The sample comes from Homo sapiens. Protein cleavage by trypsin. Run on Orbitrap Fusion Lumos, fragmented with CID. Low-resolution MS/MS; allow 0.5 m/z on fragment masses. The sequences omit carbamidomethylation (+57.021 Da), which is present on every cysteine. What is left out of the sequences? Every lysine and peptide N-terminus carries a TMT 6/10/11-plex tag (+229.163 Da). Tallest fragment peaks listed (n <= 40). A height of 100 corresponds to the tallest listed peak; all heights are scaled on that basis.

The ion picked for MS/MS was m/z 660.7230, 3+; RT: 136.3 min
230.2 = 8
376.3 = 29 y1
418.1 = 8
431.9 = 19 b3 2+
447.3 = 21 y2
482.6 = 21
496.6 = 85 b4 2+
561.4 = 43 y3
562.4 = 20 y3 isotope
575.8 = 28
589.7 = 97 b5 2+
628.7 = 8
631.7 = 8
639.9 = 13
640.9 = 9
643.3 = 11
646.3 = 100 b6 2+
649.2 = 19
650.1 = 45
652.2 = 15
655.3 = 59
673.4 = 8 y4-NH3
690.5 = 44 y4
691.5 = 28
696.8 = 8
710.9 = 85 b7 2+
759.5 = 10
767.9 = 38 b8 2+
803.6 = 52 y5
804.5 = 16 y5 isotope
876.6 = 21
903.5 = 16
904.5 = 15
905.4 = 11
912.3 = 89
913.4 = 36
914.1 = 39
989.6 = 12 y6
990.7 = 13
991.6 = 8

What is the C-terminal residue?
K = lysine.

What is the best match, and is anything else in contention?
KFQEWLENAK [near certain, 99%]